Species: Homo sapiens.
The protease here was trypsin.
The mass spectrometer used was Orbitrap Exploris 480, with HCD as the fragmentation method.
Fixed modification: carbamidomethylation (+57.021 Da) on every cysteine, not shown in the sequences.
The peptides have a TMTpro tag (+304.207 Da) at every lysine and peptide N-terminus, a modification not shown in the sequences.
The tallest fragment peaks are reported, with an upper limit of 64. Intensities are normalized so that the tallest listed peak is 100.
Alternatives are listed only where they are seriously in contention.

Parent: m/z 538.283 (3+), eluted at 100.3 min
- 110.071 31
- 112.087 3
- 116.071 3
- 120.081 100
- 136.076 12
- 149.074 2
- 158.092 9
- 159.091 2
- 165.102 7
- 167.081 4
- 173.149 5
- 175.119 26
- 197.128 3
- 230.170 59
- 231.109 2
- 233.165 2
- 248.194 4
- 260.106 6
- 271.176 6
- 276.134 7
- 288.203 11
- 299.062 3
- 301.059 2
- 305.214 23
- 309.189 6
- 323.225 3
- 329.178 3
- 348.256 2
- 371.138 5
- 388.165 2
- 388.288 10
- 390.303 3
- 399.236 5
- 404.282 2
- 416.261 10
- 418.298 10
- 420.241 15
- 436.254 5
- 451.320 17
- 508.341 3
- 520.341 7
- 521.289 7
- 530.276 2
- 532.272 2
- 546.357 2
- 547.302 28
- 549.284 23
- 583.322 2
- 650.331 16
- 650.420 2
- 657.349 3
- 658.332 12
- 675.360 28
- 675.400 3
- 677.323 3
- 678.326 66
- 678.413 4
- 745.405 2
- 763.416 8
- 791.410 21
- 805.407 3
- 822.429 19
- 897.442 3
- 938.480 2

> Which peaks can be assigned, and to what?
175.119 → y1 +R
288.203 → y2 +I
416.261 → y3 +Q
547.302 → y4 +M
675.360 → y5 +Q
822.429 → y6 +F
420.241 → b1 +D
549.284 → b2 +E
678.326 → b3 +E
791.410 → b4 +L
938.480 → b5 +F
158.092 → y1-NH3
271.176 → y2-NH3
399.236 → y3-NH3
530.276 → y4-NH3
658.332 → y5-NH3
805.407 → y6-NH3
521.289 → a2
650.331 → a3
763.416 → a4
260.106 → int. QM
276.134 → int. FQ
388.165 → int. QMQ
112.087 → imm R-NH3
120.081 → imm F
305.214 → cleaved tag

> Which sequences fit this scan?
{"DEELFQMQIR": "99%"}

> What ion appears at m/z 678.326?
Ion: b3. m/z: 678.326. Corresponds to the first 3 residues (DEE), charge 1+.

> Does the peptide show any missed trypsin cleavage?
Zero missed sites.

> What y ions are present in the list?
y1, y2, y3, y4, y5 and y6.